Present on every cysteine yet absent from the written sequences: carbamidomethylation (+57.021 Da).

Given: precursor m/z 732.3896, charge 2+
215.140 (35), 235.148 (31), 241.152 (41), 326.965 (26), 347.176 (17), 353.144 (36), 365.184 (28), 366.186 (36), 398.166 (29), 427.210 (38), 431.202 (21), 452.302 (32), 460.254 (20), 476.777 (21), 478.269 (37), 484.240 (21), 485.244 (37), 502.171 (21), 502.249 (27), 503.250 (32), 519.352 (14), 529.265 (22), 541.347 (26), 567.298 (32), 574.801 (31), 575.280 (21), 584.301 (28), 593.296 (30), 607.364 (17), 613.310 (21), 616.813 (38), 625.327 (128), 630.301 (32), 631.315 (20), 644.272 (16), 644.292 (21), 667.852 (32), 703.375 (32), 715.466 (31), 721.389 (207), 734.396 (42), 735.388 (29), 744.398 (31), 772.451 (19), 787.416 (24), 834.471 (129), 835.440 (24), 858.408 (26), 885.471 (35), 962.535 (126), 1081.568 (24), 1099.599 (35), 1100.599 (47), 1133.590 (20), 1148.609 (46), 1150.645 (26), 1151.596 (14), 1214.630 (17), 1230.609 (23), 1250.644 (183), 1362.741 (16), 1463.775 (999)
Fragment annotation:
  1463.78 p
  721.39 y6
  834.47 y7
  625.33 y11++
  962.54 y8
  1100.60 b10 13C
  1148.61 y10
  616.81 y11-NH3++
  478.27 y4
  485.24 b9-NH3++
  215.14 b2
  1099.60 b10
  703.38 y6-H2O
  630.30 b6
  574.80 y10++
  365.18 y3
  502.25 b5
  858.41 b8
  1081.57 b10-H2O
  484.24 b5-H2O
  460.25 y4-H2O
  347.18 y3-H2O
  1362.74 y12
Rank 1: TLTDAQIDKIMSK
Assignment confidence: confident, 99%
Calculated monoisotopic mass: 1462.7701 Da | Precursor error: -3.7 ppm | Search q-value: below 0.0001 | Observed mass: 1462.765 Da | Order taken from the database: D4-A5, M11-K13

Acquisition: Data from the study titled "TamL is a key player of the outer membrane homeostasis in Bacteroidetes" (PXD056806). Sample source (organism): Flavobacterium johnsoniae. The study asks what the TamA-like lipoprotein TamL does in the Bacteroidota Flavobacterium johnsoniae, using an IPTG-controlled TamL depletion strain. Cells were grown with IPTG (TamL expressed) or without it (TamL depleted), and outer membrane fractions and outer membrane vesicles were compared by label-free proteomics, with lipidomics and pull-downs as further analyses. Conditions of this sample: medium: CYE medium. Digested with trypsin. Spectra were acquired on timsTOF Pro.